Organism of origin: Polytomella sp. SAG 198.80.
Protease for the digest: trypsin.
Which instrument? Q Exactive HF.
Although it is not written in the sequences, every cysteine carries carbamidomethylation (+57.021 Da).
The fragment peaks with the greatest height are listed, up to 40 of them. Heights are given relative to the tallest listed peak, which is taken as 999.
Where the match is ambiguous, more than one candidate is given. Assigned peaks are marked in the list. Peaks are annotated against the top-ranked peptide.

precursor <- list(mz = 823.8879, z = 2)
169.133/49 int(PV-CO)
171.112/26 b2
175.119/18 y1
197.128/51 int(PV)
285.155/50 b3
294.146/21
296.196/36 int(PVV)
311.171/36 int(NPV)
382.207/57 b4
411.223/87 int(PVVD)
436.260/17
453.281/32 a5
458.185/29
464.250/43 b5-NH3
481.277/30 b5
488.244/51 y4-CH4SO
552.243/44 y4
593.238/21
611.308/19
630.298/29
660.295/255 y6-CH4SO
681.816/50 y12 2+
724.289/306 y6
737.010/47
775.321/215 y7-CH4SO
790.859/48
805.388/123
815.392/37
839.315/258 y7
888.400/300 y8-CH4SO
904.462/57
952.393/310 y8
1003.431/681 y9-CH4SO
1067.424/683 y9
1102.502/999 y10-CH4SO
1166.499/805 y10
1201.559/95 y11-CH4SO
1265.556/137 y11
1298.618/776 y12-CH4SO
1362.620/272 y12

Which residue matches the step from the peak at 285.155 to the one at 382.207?
The separation is 97.052, consistent with proline (P) at residue mass 97.053.

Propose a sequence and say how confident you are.
- VANPVVDLDGDEM[Oxidation]TR: 99%

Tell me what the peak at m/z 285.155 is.
The peak at m/z 285.155 comes from b3, that is, the first 3 residues (VAN), charge 1+.

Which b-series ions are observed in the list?
b2, b3, b4 and b5.

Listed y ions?
y1, y4, y6, y7, y8, y9, y10, y11 and y12.